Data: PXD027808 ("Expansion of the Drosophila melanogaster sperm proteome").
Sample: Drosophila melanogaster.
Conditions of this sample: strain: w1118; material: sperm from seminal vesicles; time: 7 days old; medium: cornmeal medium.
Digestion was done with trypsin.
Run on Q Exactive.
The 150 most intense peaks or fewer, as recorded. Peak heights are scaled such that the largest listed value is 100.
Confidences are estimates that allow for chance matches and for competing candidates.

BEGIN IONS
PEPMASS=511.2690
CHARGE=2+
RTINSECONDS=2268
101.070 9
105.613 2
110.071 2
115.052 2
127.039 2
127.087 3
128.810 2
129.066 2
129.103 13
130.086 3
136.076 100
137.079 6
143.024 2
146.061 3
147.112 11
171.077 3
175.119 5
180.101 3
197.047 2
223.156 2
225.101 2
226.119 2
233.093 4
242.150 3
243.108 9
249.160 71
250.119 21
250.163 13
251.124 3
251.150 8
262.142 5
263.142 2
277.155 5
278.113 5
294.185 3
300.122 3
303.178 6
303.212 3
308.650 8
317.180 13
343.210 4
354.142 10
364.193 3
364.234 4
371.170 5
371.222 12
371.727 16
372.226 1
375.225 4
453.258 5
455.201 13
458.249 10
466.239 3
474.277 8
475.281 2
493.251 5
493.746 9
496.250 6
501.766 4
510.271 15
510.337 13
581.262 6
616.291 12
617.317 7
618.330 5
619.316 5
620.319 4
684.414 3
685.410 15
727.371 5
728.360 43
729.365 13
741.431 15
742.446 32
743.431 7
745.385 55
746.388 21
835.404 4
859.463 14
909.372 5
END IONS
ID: YIQNQLDK (0.95)
Modifications: none
Mass error: -0.6 ppm
Intensity explained: 51%
Cleavages seen: 5 of 7
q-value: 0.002
Protein match: Dynein heavy chain at 62B (Dhc62B, Q7KVA7)
Location: 239-246
Observed mass: 1020.523 Da
What each peak is:
imm(Q) 101.07
y1-H2O 129.10
y1-NH3 130.09
imm(Y) 136.08
imm(Y) 13C 137.08
y1 147.11
int IQ 242.15
int QN 243.11
a2 249.16
a2 13C 250.16
y2 262.14
b2 277.16
y6-H2O^2+ 364.19
int QNQ 371.17
y3 375.23
y5 617.32
y6-H2O 727.37
y6-NH3 728.36
y6-NH3 13C 729.37
y6 745.39
y6 13C 746.39